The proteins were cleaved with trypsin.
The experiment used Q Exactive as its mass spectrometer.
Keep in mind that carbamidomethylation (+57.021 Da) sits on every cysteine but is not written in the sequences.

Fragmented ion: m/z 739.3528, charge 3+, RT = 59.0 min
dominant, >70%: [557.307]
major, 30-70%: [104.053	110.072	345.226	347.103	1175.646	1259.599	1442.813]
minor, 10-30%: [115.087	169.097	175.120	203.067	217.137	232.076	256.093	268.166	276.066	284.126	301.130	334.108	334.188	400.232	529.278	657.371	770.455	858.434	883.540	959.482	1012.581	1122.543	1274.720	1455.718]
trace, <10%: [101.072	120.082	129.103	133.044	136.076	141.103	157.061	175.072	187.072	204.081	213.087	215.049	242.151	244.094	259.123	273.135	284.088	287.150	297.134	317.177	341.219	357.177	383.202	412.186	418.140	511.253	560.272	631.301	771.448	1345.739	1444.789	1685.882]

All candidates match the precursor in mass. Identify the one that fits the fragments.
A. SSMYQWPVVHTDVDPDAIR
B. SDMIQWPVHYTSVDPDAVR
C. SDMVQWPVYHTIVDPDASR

B.

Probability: 99%
Matched peaks:
175.120,y1
345.226,y3
557.307,y5
858.434,y8
959.482,y9
1122.543,y10
1259.599,y11
1455.718,y13
203.067,b2
334.108,b3
175.072,a2
187.072,int(DA)
213.087,int(DP)
242.151,int(IQ)
273.135,int(HY-28)
284.126,int(PDA)
301.130,int(HY)
334.188,int(PVH)
101.072,imm. Q
104.053,imm. M
110.072,imm. H
136.076,imm. Y
Apparently also in the isolation window: ACDALGADPAVYELLKEPQR/3 at m/z 739.38, with b2 232.076, b3 347.103, y3 400.232, b4 418.140, y4 529.278, y5 657.371, y6 770.455, y7 883.540, y8 1012.581, y9 1175.646, y10 1274.720, y12 1442.813, y15 1685.882